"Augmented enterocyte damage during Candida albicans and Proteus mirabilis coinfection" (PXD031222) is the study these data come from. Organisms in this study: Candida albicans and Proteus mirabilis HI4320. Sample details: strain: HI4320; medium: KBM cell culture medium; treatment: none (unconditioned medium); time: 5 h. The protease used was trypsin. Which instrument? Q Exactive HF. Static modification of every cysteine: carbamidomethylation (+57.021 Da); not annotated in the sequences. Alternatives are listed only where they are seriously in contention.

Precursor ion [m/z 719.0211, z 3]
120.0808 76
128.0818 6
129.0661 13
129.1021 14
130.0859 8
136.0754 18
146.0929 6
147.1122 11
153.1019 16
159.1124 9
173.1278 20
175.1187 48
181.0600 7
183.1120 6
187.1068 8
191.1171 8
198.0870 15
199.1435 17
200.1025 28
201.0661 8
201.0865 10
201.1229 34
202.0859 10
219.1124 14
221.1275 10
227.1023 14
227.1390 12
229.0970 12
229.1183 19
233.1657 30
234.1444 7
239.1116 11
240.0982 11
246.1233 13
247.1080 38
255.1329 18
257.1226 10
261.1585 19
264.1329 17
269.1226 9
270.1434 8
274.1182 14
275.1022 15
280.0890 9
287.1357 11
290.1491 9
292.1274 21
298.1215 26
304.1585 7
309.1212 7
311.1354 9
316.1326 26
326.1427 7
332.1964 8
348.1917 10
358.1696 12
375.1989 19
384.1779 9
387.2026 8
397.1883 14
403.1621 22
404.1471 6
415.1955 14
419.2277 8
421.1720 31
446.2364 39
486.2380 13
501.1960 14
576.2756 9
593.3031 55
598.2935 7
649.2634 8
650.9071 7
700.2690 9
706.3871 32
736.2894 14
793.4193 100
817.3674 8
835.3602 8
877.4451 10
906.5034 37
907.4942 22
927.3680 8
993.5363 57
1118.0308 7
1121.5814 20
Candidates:
* QYEPMSVAQQSLSLFAAER, confident, 99%
Elemental formula: C94H147N25O31S | Calculated monoisotopic mass: 2154.0416 Da | Mass error: -0.0 ppm | Matched intensity: 70% | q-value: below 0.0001 | Source protein: ATP synthase subunit alpha (atpA, B4F0E5) | Position in protein: 435-453
Fragment annotation: 175.1187 y1+ +R | 304.1585 y2+ +E | 375.1989 y3+ +A | 446.2364 y4+ +A | 593.3031 y5+ +F | 706.3871 y6+ +L | 793.4193 y7+ +S | 906.5034 y8+ +L | 993.5363 y9+ +S | 1121.5814 y10+ +Q | 292.1274 b2+ +QY | 421.1720 b3+ +E | 649.2634 b5+ +PM | 736.2894 b6+ +S | 835.3602 b7+ +V | 287.1357 y2-NH3+ | 358.1696 y3-NH3+ | 576.2756 y5-NH3+ | 274.1182 b2-H2O+ | 275.1022 b2-NH3+ | 403.1621 b3-H2O+ | 404.1471 b3-NH3+ | 501.1960 b4-NH3+ | 264.1329 a2+ | 159.1124 internal SV-CO | 173.1278 internal SL-CO | 183.1120 internal SL-H2O | 187.1068 internal SV | 191.1171 internal FA-CO | 200.1025 internal AQ | 201.0865 internal AE | 201.1229 internal SL | 219.1124 internal FA | 227.1023 internal EP | 233.1657 internal LF-CO | 257.1226 internal QQ | 261.1585 internal LF | 290.1491 internal FAA | 298.1215 internal PMS-H2O | 316.1326 internal PMS | 332.1964 internal LFA | 348.1917 internal SLF | 415.1955 internal AQQS | 419.2277 internal SLFA | 486.2380 internal PMSVA | 120.0808 immonium F | 136.0754 immonium Y